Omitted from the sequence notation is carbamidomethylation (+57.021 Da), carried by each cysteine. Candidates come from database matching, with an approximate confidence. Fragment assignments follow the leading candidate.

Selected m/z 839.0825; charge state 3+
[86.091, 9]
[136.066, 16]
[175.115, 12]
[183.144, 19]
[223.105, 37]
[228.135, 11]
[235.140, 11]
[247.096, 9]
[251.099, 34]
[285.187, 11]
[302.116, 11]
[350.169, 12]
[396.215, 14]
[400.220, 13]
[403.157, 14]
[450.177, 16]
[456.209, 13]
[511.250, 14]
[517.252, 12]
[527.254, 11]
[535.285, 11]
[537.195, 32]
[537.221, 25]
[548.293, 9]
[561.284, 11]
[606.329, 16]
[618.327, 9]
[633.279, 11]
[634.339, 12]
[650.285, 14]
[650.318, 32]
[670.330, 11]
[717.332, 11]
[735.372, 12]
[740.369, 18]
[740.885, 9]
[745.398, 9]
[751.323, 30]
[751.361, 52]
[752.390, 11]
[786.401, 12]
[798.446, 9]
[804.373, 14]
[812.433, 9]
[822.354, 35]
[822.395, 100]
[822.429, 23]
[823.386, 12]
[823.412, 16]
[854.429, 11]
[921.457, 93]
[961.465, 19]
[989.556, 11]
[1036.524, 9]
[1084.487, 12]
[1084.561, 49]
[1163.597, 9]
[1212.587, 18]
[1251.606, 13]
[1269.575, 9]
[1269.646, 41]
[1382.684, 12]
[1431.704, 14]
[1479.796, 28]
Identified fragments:
223.105 → a2
251.099 → b2
350.169 → b3
450.177 → y3
650.285 → y5
735.372 → b7
740.369 → y13²⁺
804.373 → y7-H2O
921.457 → b8
1212.587 → y10
1269.575 → y11
1382.684 → y12
1431.704 → b13
Candidates: {"SYVQGVTWDPLGQYVATLSCDR": 0.99}
Mods: only the fixed ones | Monoisotopic mass: 2514.1849 Da | Precursor mass error: +16.2 ppm | Bonds covered: 11 of 21 | Protein's organism: Homo sapiens

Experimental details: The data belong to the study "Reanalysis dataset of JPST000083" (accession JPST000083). organism=Homo sapiens. Proteins were cut into peptides with trypsin. Instrument = TripleTOF 5600.